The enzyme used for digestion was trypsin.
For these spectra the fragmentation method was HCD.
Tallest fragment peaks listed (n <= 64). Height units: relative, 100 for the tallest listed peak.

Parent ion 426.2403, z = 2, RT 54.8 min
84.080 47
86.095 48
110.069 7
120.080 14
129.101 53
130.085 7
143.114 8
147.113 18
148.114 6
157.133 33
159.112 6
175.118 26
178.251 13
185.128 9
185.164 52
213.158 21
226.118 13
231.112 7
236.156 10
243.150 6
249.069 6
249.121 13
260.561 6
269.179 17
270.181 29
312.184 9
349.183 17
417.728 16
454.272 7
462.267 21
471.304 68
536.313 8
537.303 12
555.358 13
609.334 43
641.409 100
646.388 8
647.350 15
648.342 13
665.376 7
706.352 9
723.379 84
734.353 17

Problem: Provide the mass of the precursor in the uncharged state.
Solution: Evaluating 2 × (m/z − 1.00728) gives 850.466 Da.

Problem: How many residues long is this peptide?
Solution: It has 7 residues.

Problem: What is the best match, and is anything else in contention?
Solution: KNFLSSR, probability 99%

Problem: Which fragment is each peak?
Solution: 723.38 [y6+] | 86.10 [imm L/I] | 84.08 [imm K-NH3] | 609.33 [y5+] | 175.12 [y1+] | 462.27 [y4+] | 349.18 [y3+] | 417.73 [precursor-NH3++] | 120.08 [imm F] | 226.12 [b2-NH3+] | 706.35 [y6-NH3+]